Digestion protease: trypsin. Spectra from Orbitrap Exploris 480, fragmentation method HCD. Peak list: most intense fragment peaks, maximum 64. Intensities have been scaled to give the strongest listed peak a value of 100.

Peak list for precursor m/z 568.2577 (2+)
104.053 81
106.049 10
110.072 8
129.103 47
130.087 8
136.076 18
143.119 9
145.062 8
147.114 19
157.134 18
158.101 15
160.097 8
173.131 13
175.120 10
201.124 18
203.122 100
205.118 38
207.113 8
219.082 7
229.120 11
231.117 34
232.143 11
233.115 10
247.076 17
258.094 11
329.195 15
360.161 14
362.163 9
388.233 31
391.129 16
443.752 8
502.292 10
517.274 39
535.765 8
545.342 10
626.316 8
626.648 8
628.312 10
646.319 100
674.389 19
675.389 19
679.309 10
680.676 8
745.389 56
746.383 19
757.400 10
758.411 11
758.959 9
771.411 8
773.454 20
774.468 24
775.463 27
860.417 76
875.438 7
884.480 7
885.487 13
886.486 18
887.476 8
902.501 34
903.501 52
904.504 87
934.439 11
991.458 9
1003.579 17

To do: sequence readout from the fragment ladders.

The precursor ion at m/z 568.2577 carries charge 2+, so its neutral mass is 1134.501 Da.

y series | from C-terminus | start H2O + H+ (19.018):
y1 175.120: +156.102 = R
y2 232.143: +57.023 = G
y? 388.233: +156.090 = tentatively R, or G + V, order unknown
y? 517.274: +129.041 = E
y? 646.319: +129.045 = E
y? 745.389: +99.070 = V
y? 860.417: +115.028 = D
y? 991.458: +131.041 = M
Between the last y ion and the whole peptide (MH+): 144.05 = tentatively G + S, order unknown

The b ions, taken from the N-terminus, build up from a proton (1.007):
b2 145.062: +144.055 = tentatively G + S, order unknown
b4 391.129: +246.067 = tentatively D + M, order unknown

These steps get as far as <144.055>MDVEE<156.090>GR, leaving the gaps open.

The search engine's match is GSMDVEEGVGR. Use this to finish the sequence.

The gap of 144.055 is GS, calculated 144.053.
The gap of 156.090 is GV, calculated 156.090.
Peptide mass: 1134.498 Da (calculated).

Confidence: confident
Ion assignments:
104.053,M immonium
145.062,b(2)+
175.120,y(1)+
232.143,y(2)+
258.094,b(3)-H2O+
388.233,y(4)+
391.129,b(4)+
517.274,y(5)+
628.312,y(6)-H2O+
646.319,y(6)+
745.389,y(7)+
860.417,y(8)+
991.458,y(9)+